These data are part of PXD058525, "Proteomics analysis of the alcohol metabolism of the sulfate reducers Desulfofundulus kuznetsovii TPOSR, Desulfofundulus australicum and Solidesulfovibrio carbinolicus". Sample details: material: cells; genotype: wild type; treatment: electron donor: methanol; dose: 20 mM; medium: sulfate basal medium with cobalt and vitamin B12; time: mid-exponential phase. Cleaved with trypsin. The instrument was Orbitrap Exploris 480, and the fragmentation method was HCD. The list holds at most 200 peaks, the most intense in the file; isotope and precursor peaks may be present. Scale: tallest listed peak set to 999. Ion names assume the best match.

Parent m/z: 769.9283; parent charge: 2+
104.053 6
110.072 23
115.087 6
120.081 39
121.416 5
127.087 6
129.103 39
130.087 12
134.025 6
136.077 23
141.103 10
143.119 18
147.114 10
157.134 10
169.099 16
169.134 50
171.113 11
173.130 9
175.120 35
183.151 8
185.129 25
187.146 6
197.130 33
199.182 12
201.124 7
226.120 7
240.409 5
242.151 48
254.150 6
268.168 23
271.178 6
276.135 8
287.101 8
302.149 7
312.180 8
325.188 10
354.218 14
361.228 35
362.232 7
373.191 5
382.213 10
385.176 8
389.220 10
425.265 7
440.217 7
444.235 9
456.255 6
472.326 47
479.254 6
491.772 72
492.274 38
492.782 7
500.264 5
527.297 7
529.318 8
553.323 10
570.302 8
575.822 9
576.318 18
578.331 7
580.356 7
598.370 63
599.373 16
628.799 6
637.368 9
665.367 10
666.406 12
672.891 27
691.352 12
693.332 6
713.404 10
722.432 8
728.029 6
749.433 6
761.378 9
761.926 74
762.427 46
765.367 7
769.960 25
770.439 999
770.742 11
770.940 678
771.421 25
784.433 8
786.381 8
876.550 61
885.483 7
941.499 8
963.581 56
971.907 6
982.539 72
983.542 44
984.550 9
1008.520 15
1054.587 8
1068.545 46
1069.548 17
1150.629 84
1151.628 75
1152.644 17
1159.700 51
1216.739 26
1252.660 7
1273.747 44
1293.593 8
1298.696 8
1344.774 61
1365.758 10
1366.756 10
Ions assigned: 120.081 -> Imm-F; 157.134 -> a2; 175.120 -> y1; 185.129 -> b2; 242.151 -> b3; 276.135 -> int AGF; 302.149 -> int GFP; 361.228 -> a4; 362.232 -> a4 isotope; 373.191 -> int AGFP; 385.176 -> int PTAD; 389.220 -> b4; 491.772 -> y10²⁺; 492.274 -> y10²⁺ isotope; 575.822 -> y12²⁺; 598.370 -> y6; 599.373 -> y6 isotope; 713.404 -> y7; 784.433 -> y8; 885.483 -> y9; 982.539 -> y10; 983.542 -> y10 isotope; 984.550 -> y10 2nd isotope; 1150.629 -> y12; 1151.628 -> y12 isotope
Possible identities:
1. IAGFPAPTADPAALAR: near certain
PTMs: none
Molecular formula: C70H111N19O20
Precursor mass error: +10.9 ppm
Matched intensity: 20%
Protein match: DUF1800 domain-containing protein (C3Y92_15365, A0A4P6HMS5)
Residues: 448-463
Stretches of unproven order: I1-A2, P5-A6, P11-A15